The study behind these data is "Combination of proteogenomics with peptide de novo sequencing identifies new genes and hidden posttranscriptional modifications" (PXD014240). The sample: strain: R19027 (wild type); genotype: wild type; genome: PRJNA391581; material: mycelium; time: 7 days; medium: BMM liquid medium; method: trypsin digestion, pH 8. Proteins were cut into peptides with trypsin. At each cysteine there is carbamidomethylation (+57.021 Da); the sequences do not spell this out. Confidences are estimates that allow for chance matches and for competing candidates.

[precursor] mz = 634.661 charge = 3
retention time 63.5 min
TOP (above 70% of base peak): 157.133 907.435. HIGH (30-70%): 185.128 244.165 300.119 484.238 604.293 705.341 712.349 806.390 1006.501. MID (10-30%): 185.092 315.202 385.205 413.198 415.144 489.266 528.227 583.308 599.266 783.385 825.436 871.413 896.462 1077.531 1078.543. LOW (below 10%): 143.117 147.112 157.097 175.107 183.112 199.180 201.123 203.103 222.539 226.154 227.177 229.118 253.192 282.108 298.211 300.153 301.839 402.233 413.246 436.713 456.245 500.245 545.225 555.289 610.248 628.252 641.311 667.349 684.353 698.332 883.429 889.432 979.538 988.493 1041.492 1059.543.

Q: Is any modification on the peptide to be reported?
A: None.

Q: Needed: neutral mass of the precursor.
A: 1900.961 Da = 3 × (m/z − 1.00728).

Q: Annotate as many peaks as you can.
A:
- y1 +K, 147.112
- y2 +P, 244.165
- y3 +A, 315.202
- y4 +S, 402.233
- y5 +S, 489.266
- y6 +D, 604.293
- y7 +T, 705.341
- y8 +T, 806.390
- y9 +T, 907.435
- y10 +V, 1006.501
- y11 +A, 1077.531
- b2 +AL, 185.128
- b3 +L, 298.211
- b7, 712.349
- b8 +I, 825.436
- b9 +A, 896.462
- y2-H2O, 226.154
- y4-NH3, 385.205
- y9-H2O, 889.432
- y10-H2O, 988.493
- a2, 157.133
- a7, 684.353
- internal PS-CO, 157.097
- internal TT-CO, 175.107
- internal VT-H2O, 183.112
- internal PS, 185.092
- internal VT, 201.123
- internal TT, 203.103
- internal LD, 229.118
- internal DPS-H2O, 282.108
- internal DPS, 300.119
- internal DIA, 300.153
- internal DPSD, 415.144
- internal PSDIA, 484.238
- internal PSDIAV, 583.308
- y11+i, 1078.543

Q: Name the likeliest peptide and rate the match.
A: ALLDPSDIAVTTTDSSAPK
Assignment confidence: very strong
Other candidates: n/a

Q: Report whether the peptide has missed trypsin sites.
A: Missed cleavages: none.

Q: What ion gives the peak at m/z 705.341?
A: The ion y7 gives the peak at m/z 705.341; it corresponds to the last 7 residues (TDSSAPK), charge 1+.

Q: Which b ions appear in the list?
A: b2, b3, b7, b8 and b9.